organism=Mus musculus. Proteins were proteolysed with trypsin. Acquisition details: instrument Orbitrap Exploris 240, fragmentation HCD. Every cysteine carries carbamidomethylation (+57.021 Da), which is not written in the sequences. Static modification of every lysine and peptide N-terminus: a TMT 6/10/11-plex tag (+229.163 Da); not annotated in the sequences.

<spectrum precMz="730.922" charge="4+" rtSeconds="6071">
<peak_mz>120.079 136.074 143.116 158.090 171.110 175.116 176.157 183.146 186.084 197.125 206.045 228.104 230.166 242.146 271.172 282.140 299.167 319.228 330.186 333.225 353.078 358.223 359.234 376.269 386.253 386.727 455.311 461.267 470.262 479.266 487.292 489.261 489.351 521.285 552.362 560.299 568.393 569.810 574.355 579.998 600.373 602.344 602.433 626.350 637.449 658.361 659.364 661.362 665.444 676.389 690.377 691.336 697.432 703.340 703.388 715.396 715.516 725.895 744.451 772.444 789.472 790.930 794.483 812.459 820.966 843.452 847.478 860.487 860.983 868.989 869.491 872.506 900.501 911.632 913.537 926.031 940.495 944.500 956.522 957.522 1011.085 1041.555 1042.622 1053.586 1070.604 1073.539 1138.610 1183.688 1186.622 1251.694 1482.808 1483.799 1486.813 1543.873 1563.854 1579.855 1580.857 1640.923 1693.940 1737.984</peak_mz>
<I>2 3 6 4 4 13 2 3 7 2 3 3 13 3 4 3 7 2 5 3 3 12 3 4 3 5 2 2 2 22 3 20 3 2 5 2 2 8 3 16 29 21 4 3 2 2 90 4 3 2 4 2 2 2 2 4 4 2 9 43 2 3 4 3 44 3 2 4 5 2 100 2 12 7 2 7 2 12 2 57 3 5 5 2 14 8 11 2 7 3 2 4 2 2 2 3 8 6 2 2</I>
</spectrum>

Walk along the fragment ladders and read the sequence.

At charge 4+, a precursor m/z of 730.922 gives a neutral mass of 2919.659 Da.

y fragments, read from the C-terminus, starting with one water and one proton (19.018):
y1 175.116: +156.098 = R
y3 359.234: +184.118 = possibly A + L/I
y4 487.292: +128.058 = Q
y5 600.373: +113.081 = L/I
y6 715.396: +115.023 = D
y7 843.452: +128.056 = Q
y8 944.500: +101.048 = T
y9 1073.539: +129.039 = E
y10 1186.622: +113.083 = L/I
y11 1543.873: +357.251 = K(+229.16)
y12 1640.923: +97.050 = P
y13 1737.984: +97.061 = P
Subtracting the last y ion from MH+: 1182.68 = a stretch that the mass alone does not identify

b-ion series, N-terminus onward, starting at 1.007 (a proton):
b1 358.223: +357.216 = Q with the terminal +229.16
b2 489.261: +131.038 = M
b3 602.344: +113.083 = L/I
b4 659.364: +57.020 = G
b5 772.444: +113.080 = L/I
b6 900.501: +128.057 = Q
b7 957.522: +57.021 = G
b8 1070.604: +113.082 = L/I
b9 1183.688: +113.084 = L/I

That gives QMLGLQGLLPPKLETQDLQ<184.118>R; these steps do not settle the rest. Mass does not tell L from I, so L stands for either.

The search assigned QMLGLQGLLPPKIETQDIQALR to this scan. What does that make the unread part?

184.118 Da is AL, whose residues add up to 184.121.
Calculated mass 2919.699 Da; observed 2919.659 Da.

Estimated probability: 0.99
Annotated peaks: 175.12 y1, 359.23 y3, 487.29 y4, 600.37 y5, 715.40 y6, 843.45 y7, 944.50 y8, 1073.54 y9, 1186.62 y10, 1543.87 y11, 1640.92 y12, 820.97 y12²⁺, 1737.98 y13, 869.49 y13²⁺, 580.00 y13³⁺, 926.03 y14²⁺, 1011.09 y16²⁺, 358.22 b1, 489.26 b2, 602.34 b3, 659.36 b4, 772.44 b5, 900.50 b6, 957.52 b7, 1070.60 b8, 1183.69 b9, 158.09 y1-NH3, 271.17 y2-NH3, 470.26 y4-NH3, 812.46 y12-NH3²⁺, 860.49 y13-H2O²⁺, 860.98 y13-NH3²⁺, 940.50 b7-NH3, 1053.59 b8-NH3, 461.27 a2, 744.45 a5, 872.51 a6, 143.12 internal LG-CO, 171.11 internal LG, 186.08 internal QG, 242.15 internal LQ, 299.17 internal GLQ, 455.31 internal PK, 552.36 internal PPK, 568.39 internal PKI, 665.44 internal LPPK, 697.43 internal PKIE, 794.48 internal PPKIE, 230.17 tag ion